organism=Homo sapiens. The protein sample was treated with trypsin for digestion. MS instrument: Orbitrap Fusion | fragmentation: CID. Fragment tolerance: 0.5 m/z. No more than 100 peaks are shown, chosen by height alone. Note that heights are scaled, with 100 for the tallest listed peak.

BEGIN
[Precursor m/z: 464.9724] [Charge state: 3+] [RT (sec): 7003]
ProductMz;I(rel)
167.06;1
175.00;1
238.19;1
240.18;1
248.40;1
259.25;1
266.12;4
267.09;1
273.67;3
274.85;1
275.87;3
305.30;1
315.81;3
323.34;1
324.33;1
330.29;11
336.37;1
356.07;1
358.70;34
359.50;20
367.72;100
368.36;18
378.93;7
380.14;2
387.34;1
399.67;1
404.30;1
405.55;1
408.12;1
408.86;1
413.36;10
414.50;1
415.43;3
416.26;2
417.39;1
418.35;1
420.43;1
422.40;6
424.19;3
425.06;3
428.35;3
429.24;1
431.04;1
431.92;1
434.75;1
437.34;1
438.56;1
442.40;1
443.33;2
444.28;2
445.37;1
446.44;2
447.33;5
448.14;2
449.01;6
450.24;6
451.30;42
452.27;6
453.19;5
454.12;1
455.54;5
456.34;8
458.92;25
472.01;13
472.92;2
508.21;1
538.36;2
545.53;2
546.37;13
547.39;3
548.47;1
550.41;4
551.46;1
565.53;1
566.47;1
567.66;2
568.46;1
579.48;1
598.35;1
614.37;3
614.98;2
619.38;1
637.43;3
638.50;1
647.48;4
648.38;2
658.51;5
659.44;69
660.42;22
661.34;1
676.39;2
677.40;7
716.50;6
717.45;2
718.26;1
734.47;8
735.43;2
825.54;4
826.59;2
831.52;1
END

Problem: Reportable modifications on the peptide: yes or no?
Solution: Yes (a TMTpro tag on the N-terminus and a TMTpro tag on K7).

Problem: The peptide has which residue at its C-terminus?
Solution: The residue is lysine (K).

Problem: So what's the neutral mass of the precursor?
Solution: 1391.895 Da = 3 × (m/z − 1.00728).

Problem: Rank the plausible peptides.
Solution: [TMTpro]-LQIPSVK[TMTpro], confident, 99%

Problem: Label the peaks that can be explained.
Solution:
b3 2+	330.29
y4-H2O 2+	358.70
y4 2+	367.72
b4 2+	378.93
b5-H2O 2+	413.36
b5 2+	422.40
y5 2+	424.19
y1	451.30
y1 isotope	452.27
parent-H2O 3+	458.92
b6 2+	472.01
b2	546.37
b2 isotope	547.39
y2	550.41
y2 isotope	551.46
y3	637.43
y3 isotope	638.50
b3	659.44
b3 isotope	660.42
y4	734.47
y4 isotope	735.43
b5-H2O	825.54
b5-H2O isotope	826.59

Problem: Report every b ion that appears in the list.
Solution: b2, b3, b4, b5 and b6.

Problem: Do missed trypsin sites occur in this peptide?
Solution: No missed sites.